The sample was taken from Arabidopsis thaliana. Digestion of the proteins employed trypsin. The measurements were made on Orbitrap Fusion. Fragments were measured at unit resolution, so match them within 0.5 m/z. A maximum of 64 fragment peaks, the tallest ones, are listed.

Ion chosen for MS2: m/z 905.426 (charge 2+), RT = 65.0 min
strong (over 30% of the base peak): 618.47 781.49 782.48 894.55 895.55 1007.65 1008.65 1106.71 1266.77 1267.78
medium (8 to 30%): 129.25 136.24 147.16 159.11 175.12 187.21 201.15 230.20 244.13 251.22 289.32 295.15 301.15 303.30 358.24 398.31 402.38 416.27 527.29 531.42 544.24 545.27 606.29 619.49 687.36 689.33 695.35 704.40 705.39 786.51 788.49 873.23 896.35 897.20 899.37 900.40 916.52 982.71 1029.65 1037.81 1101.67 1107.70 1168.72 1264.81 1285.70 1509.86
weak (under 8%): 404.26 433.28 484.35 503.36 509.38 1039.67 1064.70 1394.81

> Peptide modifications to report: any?
Yes; carbamidomethylation on C6.

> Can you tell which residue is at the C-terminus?
R = arginine.

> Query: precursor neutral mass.
The neutral mass is 1808.837 Da, from (m/z − 1.00728) × 2.

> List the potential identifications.
DANDQC(+57.02)VLLYSEVQR
Confidence: 0.99

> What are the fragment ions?
781.49 is y6, 1007.65 is y8, 894.55 is y7, 618.47 is y5, 1266.77 is y10, 1008.65 is y8 13C, 1106.71 is y9, 895.55 is y7 13C, 1267.78 is y10 13C, 782.48 is y6 13C, 1107.70 is y9 13C, 175.12 is y1, 899.37 is b8-NH3, 704.40 is b6, 544.24 is b5, 187.21 is b2, 619.49 is y5 13C, 416.27 is b4, 531.42 is y4, 527.29 is b5-NH3, 303.30 is y2, 402.38 is y3, 900.40 is b8-NH3 13C, 136.24 is immonium Y, 916.52 is b8, 687.36 is b6-NH3, 159.11 is a2, 398.31 is b4-H2O, 1029.65 is b9, 545.27 is b5 13C, 301.15 is b3, 1509.86 is y12, 1394.81 is y11

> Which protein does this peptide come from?
Kinesin-like protein KIN-14A (KIN14A, Q9LX99), residues 503 to 517 (not unique: other genes encoding it, 4).

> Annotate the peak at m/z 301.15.
The signal at m/z 301.15 is annotated b3: the first 3 residues (DAN), charge 1+.

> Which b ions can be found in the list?
b2, b3, b4, b5, b6, b8 and b9.

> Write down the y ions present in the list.
y1, y2, y3, y4, y5, y6, y7, y8, y9, y10, y11 and y12.